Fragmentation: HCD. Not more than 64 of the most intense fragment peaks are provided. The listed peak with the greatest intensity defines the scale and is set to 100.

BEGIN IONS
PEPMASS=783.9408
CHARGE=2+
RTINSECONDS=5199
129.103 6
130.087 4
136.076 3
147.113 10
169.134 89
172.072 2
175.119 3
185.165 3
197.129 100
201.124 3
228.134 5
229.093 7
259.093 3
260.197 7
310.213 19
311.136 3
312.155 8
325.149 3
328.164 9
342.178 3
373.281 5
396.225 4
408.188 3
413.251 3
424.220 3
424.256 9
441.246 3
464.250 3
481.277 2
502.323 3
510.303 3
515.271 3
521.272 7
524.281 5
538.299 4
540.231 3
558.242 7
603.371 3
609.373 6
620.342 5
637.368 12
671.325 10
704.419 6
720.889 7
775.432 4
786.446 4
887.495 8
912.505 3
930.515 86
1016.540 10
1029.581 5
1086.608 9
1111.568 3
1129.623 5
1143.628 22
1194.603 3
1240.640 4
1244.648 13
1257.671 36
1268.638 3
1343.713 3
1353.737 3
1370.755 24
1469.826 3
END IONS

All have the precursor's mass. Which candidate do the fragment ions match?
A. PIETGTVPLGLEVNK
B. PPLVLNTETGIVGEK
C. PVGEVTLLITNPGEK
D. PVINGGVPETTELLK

Candidate D.

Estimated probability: 99%
Marked peaks:
y1-H2O	129.103
y1-NH3	130.087
y1	147.113
a2	169.134
NG internal	172.072
b2	197.129
IN internal	228.134
NGG internal	229.093
y2	260.197
b3	310.213
NGGV internal	328.164
INGG internal	342.178
y3	373.281
b4	424.256
b5-NH3	464.250
b5	481.277
y4	502.323
a6	510.303
b6-NH3	521.272
b6	538.299
PETTE internal	558.242
y5	603.371
a7	609.373
b7-NH3	620.342
b7	637.368
PETTEL internal	671.325
y6	704.419
parent-NH3++	775.432
y8-H2O	912.505
y8	930.515
y9	1029.581
y10	1086.608
y11	1143.628
b12	1194.603
y12-NH3	1240.640
y12	1257.671
y13-NH3	1353.737
y13	1370.755
y14	1469.826